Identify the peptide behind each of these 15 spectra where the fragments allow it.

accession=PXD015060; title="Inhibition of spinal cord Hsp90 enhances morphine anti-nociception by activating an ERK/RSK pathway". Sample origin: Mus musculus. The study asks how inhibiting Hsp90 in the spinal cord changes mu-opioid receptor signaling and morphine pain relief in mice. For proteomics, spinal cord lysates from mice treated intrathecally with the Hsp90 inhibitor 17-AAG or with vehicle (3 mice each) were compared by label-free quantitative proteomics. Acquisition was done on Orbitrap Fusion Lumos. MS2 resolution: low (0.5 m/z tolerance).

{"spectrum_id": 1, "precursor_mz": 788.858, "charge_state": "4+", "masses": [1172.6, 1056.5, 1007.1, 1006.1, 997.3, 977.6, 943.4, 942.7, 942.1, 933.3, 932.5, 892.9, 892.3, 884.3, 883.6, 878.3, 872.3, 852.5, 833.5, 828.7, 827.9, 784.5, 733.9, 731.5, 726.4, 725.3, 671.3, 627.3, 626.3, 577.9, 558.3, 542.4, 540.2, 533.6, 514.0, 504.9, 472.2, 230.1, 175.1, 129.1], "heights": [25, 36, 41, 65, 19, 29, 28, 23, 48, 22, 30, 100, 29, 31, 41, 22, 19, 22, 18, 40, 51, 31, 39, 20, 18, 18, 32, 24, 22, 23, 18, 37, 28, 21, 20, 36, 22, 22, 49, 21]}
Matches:
1. KAEGATLSNATGAVESTSQAGDRGS[+79.9663]VSSYDR: very high
Backbone bonds with an ion: 10 of 30; Observed mass: 3151.403 Da
What each peak is: y1 175.1; b10++ 472.2; y9-H3PO4++ 504.9; y4 540.2; b6 558.3; y12-H3PO4++ 626.3; y5 627.3; b7 671.3; y6 726.4; y14-H3PO4++ 733.9; y16-H3PO4++ or y24+++ 827.9; y15++ 833.5; b9 872.3; y17-H3PO4++ 892.3; y17-H2O++ 932.5; b10 943.4; y19-H3PO4++ 977.6; y20-H3PO4++ 1006.1; y21-H3PO4++ 1056.5; b13 1172.6

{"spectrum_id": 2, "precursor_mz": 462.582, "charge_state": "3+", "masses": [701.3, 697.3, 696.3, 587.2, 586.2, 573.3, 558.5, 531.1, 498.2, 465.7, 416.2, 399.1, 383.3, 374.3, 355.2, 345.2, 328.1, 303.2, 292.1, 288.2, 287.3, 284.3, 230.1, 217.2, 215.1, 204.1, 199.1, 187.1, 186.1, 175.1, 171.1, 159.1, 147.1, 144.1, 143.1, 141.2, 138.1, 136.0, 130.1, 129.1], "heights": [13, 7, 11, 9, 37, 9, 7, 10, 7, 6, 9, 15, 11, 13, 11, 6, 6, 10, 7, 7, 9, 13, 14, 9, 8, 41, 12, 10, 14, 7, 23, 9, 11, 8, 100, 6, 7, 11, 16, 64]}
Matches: none found
Observed mass: 1384.724 Da

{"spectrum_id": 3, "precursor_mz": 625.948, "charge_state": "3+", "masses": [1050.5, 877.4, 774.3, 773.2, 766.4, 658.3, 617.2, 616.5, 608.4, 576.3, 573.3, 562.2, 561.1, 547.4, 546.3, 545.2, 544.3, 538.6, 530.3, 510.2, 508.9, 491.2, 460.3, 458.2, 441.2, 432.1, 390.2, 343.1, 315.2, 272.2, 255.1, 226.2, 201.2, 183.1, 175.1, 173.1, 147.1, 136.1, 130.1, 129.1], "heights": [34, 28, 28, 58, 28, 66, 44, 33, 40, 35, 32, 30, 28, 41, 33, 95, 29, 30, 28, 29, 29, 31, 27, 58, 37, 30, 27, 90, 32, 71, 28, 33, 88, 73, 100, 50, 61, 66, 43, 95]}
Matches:
1. EKSSDEPFGGS[+79.9663]VRSSAR: very low
2. EKSSDEPFGGSVRS[+79.9663]SAR: very low
3. EKSSDEPFGGSVRSS[+79.9663]AR: very low
4. EKSS[+79.9663]DEPFGGSVRSSAR: very low
The site of the modification is ambiguous.
Observed mass: 1874.822 Da
What each peak is under the best match: b3++ 173.1; y1 175.1; b4 432.1; b10-H2O++ 508.9; b5-NH3 530.3; b5 547.4; y5 576.3; y12-H3PO4++ 616.5; b6-H2O or y6-NH3 658.3; y14++ 766.4; b7 773.2; b7 isotope 774.3

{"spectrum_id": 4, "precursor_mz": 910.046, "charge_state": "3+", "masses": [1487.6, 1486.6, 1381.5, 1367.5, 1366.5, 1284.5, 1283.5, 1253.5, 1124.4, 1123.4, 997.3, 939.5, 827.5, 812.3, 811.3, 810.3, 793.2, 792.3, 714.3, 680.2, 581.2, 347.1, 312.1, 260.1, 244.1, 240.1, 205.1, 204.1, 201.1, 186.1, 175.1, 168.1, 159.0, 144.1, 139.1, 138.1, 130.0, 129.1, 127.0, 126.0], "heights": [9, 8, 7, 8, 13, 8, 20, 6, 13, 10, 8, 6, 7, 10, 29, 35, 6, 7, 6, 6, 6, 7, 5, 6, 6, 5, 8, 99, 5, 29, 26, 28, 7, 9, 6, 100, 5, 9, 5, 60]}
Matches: no peptide assigned
Observed mass: 2727.116 Da

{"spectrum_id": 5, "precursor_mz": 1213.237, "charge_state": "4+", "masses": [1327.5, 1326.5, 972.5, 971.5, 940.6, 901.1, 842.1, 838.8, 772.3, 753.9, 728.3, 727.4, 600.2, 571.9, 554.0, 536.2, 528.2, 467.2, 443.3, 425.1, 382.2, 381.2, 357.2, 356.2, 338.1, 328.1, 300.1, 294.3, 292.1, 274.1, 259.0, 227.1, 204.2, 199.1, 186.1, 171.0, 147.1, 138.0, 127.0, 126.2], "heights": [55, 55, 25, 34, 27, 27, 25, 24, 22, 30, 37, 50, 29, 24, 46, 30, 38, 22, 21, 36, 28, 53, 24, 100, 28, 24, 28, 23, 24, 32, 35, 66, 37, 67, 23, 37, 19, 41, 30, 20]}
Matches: none found
Observed mass: 4848.919 Da

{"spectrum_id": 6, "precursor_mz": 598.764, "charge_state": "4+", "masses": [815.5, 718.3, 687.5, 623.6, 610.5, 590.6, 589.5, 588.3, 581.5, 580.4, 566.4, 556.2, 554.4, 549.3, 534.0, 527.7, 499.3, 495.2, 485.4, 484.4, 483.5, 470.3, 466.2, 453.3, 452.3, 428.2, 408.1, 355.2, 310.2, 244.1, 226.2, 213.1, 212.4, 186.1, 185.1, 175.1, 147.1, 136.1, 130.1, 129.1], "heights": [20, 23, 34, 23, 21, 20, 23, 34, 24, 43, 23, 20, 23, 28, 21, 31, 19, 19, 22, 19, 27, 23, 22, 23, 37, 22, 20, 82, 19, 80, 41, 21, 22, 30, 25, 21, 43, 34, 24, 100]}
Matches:
1. RES[+79.9663]PPAGQKT[+79.9663]PDSGHVSQEPK: low
2. RES[+79.9663]PPAGQKTPDS[+79.9663]GHVSQEPK: very low
3. RESPPAGQKT[+79.9663]PDS[+79.9663]GHVSQEPK: very low
The site of the modification is ambiguous.
Observed mass: 2391.027 Da
What each peak is under the best match: a1 or y1-H2O 129.1; y1 147.1; y2-H2O 226.2; y2 244.1; b3-H3PO4 355.2; b8++ or b4-H3PO4 452.3; b5-H3PO4 549.3; y5 588.3; y6 687.5; b6 718.3

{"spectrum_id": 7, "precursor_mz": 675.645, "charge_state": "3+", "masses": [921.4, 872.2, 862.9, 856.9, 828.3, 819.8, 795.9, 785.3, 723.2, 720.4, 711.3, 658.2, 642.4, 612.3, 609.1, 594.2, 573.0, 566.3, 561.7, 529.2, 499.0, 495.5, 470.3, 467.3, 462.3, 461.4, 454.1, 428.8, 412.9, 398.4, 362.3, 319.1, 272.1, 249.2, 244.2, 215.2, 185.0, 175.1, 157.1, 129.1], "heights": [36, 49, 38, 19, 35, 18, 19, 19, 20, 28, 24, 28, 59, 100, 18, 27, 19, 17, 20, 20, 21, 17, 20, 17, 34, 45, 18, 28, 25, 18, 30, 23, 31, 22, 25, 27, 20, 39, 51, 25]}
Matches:
1. SPSSESS[+79.9663]PQHPTPPTRPR: moderate
2. SPSSES[+79.9663]SPQHPTPPTRPR: very low
The site of the modification is ambiguous.
Observed mass: 2023.913 Da
What each peak is under the best match: a2 or y1-H2O 157.1; y1 175.1; b2 185.0; a3 244.2; y2 or b3 272.1; y6++ 362.3; y7++ 412.9; y11+++ 428.8; y8++ 461.4; b5-H2O 470.3; y4 529.2; y10++ 594.2; y11++ 642.4; y13-H3PO4++ 720.4; y6 723.2; b16-H3PO4++ or y15-H3PO4++ 828.3; y16-H3PO4++ 872.2; y8 or y16++ 921.4

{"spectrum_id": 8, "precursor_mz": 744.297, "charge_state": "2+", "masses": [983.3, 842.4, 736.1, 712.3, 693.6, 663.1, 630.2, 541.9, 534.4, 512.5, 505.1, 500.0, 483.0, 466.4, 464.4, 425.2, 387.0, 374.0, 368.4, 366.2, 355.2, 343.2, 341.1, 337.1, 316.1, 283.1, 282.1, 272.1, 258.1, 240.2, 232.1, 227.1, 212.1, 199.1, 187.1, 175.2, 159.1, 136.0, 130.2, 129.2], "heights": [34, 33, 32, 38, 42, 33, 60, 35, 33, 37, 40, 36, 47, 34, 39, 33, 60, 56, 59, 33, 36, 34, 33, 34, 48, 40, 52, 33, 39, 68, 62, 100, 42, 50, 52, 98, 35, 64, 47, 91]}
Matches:
1. TPS[+79.9663]KDS[+79.9663]LDPDPR: low
2. T[+79.9663]PSKDS[+79.9663]LDPDPR: very low
3. T[+79.9663]PS[+79.9663]KDSLDPDPR: very low
The site of the modification is ambiguous.
Observed mass: 1486.579 Da
What each peak is under the best match: y1 175.2; b2 199.1; y2 272.1; b3 366.2; y3 387.0; y6 712.3

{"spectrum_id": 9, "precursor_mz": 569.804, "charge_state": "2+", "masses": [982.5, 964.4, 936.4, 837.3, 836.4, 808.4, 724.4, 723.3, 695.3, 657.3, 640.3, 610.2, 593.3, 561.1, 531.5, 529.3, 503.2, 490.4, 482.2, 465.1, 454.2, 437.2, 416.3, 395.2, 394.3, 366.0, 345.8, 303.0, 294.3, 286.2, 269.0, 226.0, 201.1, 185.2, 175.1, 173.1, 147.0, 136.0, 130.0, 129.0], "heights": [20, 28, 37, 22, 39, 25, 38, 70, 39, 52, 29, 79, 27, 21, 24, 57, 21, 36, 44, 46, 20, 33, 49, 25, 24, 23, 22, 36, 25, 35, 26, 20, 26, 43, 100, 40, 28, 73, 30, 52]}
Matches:
1. SIS[+79.9663]QNLLKR: moderate
2. S[+79.9663]ISQNLLKR: very low
The site of the modification is ambiguous.
Observed mass: 1137.593 Da
What each peak is under the best match: a2 173.1; y1 175.1; b2 201.1; y2-NH3 286.2; y3 416.3; y4 529.3; precursor-H2O++ 561.1; b5 610.2; b6 723.3; b6 isotope 724.4; a7 808.4; b7 836.4; b7 isotope 837.3; b8 964.4

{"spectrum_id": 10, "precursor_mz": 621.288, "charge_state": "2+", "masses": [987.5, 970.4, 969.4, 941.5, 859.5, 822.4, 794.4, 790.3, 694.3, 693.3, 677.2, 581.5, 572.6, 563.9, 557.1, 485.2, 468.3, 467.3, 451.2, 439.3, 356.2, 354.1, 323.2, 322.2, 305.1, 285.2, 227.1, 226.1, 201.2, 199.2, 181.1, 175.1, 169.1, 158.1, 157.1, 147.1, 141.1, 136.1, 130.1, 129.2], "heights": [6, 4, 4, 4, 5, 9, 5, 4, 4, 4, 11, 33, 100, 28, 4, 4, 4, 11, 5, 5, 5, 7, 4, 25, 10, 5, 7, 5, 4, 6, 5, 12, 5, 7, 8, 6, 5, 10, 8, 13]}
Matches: no reliable match
Observed mass: 1240.561 Da

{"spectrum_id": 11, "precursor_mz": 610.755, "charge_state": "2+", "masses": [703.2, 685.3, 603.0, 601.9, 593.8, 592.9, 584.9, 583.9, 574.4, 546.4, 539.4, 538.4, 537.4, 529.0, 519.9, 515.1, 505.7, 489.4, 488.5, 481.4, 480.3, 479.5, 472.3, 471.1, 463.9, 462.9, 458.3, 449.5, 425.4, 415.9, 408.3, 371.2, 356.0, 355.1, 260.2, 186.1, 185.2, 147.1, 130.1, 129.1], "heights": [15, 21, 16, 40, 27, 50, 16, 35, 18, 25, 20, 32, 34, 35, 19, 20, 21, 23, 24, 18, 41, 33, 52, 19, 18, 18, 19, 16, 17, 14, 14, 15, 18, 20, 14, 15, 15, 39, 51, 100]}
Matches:
1. QMEFS[+79.9663]NEKK: high
Backbone bonds with an ion: 4 of 8; Observed mass: 1219.495 Da
What each peak is: y1-H2O 129.1; y1 147.1; b2 260.2; b3-H2O 371.2; precursor-H2O++ 601.9; y5 685.3; b5 703.2

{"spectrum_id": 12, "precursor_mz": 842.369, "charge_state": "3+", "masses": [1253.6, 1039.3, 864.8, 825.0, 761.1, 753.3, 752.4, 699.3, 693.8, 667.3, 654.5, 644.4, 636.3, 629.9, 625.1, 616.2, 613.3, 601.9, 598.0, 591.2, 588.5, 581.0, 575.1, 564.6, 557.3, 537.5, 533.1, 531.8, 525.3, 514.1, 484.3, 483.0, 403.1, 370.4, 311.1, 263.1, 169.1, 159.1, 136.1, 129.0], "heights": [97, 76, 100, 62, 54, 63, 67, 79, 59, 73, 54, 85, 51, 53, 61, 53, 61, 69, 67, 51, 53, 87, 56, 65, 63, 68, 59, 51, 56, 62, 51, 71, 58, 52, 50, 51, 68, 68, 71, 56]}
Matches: not identified
Observed mass: 2524.085 Da

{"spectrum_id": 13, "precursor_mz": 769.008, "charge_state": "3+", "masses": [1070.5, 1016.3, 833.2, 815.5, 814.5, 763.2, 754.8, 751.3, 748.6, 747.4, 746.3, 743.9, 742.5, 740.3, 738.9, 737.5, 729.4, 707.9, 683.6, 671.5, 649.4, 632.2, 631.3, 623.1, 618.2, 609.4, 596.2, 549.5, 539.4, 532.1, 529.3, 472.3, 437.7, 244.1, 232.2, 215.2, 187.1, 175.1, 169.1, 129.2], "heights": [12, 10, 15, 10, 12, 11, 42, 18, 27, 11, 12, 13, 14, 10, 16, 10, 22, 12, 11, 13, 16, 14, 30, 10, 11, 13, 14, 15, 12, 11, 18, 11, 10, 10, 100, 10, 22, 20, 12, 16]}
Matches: unidentified
Observed mass: 2304.002 Da

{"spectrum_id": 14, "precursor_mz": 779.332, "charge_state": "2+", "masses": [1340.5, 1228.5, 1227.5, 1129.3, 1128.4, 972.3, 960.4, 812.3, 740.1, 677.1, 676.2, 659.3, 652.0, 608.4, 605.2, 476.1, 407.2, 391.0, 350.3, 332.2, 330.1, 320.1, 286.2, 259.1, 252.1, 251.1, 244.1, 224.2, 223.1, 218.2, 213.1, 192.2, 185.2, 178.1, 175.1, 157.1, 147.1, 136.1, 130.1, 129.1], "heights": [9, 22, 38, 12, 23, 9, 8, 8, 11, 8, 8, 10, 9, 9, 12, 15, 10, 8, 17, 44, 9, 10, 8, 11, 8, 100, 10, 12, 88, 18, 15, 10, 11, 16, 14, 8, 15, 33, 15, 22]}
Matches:
1. HLVGVCYT[+79.9663]EEEAK: low
2. HLVGVCY[+79.9663]TEEEAK: very low
The site of the modification is ambiguous.
Observed mass: 1556.649 Da
What each peak is under the best match: y1-H2O 129.1; Y immonium 136.1; y1 147.1; y2 218.2; a2 223.1; b2 251.1; y3-NH3 330.1; b3-H2O 332.2; b3 350.3; b4 407.2; y4 476.1; y5 605.2; b11 1340.5

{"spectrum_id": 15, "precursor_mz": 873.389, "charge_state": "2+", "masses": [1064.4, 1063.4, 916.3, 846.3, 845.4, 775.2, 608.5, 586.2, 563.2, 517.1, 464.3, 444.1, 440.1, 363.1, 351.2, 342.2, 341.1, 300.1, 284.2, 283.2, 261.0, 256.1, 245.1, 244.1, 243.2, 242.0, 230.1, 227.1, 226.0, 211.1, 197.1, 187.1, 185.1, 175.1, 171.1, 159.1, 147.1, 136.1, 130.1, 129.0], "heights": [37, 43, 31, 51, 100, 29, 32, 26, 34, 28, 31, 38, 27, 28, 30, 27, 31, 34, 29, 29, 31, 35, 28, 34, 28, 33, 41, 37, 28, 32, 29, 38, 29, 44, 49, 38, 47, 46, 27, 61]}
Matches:
1. LGES[+79.9663]CIFAPANVTSEK: very high
Backbone bonds with an ion: 9 of 15; Observed mass: 1744.763 Da
What each peak is: y1-H2O 129.0; y1 147.1; b2 171.1; b3 300.1; y3 363.1; y4 464.3; y5 563.2; y8 845.4; y8 isotope 846.3; y9 916.3; y10 1063.4; y10 isotope 1064.4